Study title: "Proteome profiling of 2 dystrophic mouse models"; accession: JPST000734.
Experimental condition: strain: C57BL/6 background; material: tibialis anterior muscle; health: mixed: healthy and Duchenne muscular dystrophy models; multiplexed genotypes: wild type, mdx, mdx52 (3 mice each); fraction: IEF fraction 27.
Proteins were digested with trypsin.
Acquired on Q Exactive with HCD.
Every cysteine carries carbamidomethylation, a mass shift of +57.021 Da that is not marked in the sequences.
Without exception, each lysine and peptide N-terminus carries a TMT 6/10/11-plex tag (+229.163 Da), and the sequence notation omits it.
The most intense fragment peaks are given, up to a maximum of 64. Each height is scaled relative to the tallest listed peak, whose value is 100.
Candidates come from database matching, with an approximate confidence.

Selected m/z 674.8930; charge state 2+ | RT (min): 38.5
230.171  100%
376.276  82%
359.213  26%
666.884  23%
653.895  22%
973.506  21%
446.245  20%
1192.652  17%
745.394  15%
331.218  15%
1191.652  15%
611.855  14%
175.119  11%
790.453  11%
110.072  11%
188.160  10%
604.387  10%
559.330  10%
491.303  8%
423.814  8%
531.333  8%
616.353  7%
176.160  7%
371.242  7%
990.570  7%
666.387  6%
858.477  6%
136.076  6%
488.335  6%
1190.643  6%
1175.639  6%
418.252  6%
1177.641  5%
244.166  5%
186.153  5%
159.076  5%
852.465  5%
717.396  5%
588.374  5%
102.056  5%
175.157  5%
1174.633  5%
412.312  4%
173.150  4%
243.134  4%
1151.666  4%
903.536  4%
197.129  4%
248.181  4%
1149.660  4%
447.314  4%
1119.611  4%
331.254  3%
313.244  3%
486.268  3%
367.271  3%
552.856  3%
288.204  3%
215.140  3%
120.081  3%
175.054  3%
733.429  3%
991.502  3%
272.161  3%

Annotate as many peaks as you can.
y1 376.276
y2 491.303
y3 604.387
y4 733.429
y5 790.453
y6 903.536
y7 990.570
b1 359.213
b2 446.245
b3 559.330
b4 616.353
b5 745.394
b6 858.477
b7 973.506
a1 331.218
a2 418.252
a3 531.333
a5 717.396
internal EL-CO 215.140
internal EL 243.134
immonium E 102.056
tag ion 230.171

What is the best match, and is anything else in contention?
ESLGELDK (99%)

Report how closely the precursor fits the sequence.
The computed m/z is 674.8898; the error is therefore +4.7 ppm.